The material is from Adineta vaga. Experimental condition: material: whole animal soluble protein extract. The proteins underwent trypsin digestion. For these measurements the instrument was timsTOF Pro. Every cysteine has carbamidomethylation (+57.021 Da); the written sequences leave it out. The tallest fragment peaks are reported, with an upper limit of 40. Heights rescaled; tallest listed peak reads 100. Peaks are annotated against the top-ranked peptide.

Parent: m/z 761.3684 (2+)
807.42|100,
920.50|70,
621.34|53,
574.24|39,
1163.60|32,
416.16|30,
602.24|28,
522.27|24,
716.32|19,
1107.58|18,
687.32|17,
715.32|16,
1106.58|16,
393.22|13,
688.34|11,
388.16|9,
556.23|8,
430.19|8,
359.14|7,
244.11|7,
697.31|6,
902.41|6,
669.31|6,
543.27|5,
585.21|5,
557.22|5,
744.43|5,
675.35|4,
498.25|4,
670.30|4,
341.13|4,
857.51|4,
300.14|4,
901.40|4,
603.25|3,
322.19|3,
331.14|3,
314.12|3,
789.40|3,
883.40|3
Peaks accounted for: 322.19 is y2 +FR, 393.22 is y3 +A, 522.27 is y4 +E, 621.34 is y5 +V, 807.42 is y6 +W, 920.50 is y7 +L, 1106.58 is y8 +W, 1163.60 is y9 +G, 675.35 is y10^2 +W, 359.14 is b3 +N(deam)GW, 416.16 is b4 +G, 602.24 is b5 +W, 715.32 is b6 +L, 901.40 is b7 +W, 789.40 is y6-18, 341.13 is b3-18, 585.21 is b5-17, 697.31 is b6-18, 883.40 is b7-18, 331.14 is a3, 388.16 is a4, 574.24 is a5, 687.32 is a6, 244.11 is internal-GW, 430.19 is internal-WGW, 543.27 is internal-WGWL, 1107.58 is y8 M+1
Candidates:
1. N(deam)GWGWLWVEAFR (near certain)
Monoisotopic mass: 1520.7201 Da | Share of listed intensity explained: 87% | Bonds covered: 9 of 11 | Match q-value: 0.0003 | Measured neutral mass: 1520.722 Da